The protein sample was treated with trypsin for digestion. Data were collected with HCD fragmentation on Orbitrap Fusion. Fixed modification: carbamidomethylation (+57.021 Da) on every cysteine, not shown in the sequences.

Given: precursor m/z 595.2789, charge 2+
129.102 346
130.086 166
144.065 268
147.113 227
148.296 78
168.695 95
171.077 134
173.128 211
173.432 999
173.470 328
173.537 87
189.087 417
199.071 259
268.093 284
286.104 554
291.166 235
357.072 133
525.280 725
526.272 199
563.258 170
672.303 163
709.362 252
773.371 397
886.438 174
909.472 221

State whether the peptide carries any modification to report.
Yes, it is modified: oxidation on M6.

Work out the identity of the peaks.
* 129.102 = y1-H2O
* 130.086 = y1-NH3
* 147.113 = y1
* 189.087 = a2
* 199.071 = b2-H2O
* 286.104 = b3-H2O
* 291.166 = y3
* 525.280 = y5
* 672.303 = y6
* 709.362 = y7-CH4SO
* 773.371 = y7
* 886.438 = y8
* 909.472 = y9-CH4SO

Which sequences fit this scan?
DTSLTM[+15.9949]PHGSK
Confidence: near certain
Next best: none found

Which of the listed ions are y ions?
y1, y3, y5, y6, y7 and y8.

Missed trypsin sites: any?
None were missed.